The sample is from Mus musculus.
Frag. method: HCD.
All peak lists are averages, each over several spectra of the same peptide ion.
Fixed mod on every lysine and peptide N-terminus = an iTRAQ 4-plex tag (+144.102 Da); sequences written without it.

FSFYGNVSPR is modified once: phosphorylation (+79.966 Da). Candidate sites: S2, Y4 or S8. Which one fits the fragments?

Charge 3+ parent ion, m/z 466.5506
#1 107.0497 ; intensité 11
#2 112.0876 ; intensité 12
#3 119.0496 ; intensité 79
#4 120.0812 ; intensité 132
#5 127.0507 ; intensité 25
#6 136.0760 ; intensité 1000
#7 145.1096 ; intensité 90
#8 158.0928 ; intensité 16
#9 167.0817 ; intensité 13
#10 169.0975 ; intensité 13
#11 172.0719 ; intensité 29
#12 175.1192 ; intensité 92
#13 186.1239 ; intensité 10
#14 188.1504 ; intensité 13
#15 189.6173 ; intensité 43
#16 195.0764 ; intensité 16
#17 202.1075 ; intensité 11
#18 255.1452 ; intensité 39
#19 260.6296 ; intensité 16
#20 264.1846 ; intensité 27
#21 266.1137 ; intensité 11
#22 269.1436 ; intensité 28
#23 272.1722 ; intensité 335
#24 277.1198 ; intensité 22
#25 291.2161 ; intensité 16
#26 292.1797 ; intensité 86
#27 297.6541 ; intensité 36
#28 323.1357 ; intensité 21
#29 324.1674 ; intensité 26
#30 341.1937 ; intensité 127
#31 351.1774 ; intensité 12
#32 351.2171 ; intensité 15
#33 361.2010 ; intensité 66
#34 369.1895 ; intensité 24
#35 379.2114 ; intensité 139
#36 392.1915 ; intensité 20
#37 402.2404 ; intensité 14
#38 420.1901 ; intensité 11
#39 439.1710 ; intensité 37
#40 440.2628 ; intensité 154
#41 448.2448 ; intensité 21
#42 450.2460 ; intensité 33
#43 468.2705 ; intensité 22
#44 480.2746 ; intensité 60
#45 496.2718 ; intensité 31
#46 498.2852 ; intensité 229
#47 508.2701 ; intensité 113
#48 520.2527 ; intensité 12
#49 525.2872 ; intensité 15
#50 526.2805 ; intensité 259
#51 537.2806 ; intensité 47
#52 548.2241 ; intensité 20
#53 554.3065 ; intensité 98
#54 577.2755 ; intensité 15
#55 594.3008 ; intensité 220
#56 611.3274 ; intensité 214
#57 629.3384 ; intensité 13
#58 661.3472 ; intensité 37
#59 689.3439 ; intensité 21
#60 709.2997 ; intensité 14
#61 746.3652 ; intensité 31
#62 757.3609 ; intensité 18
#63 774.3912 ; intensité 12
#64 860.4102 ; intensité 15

S8 is the site: FSFYGNVS[Phospho]PR. Ion(s) y3 at 439.1710, b4 at 689.3439 and b5 at 746.3652: match for S8, no match for Y4. The ion evidence from b2 at 379.2114, y3 at 439.1710 and b3 at 526.2805 matches a modified S8 and not a modification on S2.

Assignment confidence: almost certain, 99%
Peaks accounted for: 112.0876 R-NH3 immonium | 120.0812 F immonium | 136.0760 Y immonium | 145.1096 tag ion | 158.0928 y1-NH3 | 172.0719 internal GN | 175.1192 y1 | 255.1452 y2-NH3 | 264.1846 a1 | 272.1722 y2 | 292.1797 b1 | 341.1937 y3-H3PO4 | 351.2171 a2 | 361.2010 b2-H2O | 379.2114 b2 | 439.1710 y3 | 440.2628 y4-H3PO4 | 498.2852 a3 | 508.2701 b3-H2O | 526.2805 b3 | 554.3065 y5-H3PO4 | 611.3274 y6-H3PO4 | 661.3472 a4 | 689.3439 b4 | 709.2997 y6 | 746.3652 b5 | 774.3912 y7-H3PO4 | 860.4102 b6